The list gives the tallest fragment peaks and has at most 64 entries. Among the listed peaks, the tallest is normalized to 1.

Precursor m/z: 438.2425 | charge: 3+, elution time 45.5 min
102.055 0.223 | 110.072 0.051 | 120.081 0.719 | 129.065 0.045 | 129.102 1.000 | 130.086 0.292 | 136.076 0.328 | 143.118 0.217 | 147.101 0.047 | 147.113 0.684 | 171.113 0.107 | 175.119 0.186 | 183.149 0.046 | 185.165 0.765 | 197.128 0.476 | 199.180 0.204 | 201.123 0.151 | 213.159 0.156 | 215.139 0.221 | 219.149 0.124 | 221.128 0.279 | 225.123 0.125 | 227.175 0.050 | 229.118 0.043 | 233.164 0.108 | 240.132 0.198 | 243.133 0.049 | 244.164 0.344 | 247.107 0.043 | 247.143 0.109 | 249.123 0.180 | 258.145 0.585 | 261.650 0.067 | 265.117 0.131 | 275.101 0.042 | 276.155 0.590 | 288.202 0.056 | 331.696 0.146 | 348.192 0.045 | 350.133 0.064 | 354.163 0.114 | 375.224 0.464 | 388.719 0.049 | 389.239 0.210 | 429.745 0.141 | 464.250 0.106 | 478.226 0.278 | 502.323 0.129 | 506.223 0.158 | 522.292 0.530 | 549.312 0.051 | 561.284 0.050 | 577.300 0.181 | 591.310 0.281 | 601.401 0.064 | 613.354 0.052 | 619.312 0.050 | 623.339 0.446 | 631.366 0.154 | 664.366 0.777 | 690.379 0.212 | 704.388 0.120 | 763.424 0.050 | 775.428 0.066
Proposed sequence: VKEYGLTFVEK
Confidence in the match: almost certain, 99%
Modified residues: none; Molecular formula: C62H97N13O18; Calculated mass: 1311.7075 Da; From protein: Voltage-dependent anion-selective channel protein 3 (100120516, A0A7M7GKF6); Precursor neutral mass: 1311.706 Da; Stretches of unproven order: V1-G5
Peaks accounted for: imm(E) = 102.06; imm(F) = 120.08; y1-H2O = 129.10; y1-NH3 = 130.09; imm(Y) = 136.08; y1 = 147.11; y2-H2O = 258.15; y4^2+ = 261.65; y2 = 276.16; internal TFV = 348.19; internal EYG = 350.13; y3 = 375.22; y4 = 522.29; b5 = 577.30; y5 = 623.34; b6 = 690.38; y7-H2O = 775.43
Likely interfering peptide: GLLIDTSR (2+, m/z 437.75): b2 = 171.11; y1 = 175.12; y4 = 478.23; y5 = 591.31; b6 = 613.35; y6 = 704.39

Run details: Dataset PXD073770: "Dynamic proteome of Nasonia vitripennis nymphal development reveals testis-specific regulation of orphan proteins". The sample was obtained from Nasonia vitripennis. For digestion, trypsin was used. Data were collected on Q Exactive HF.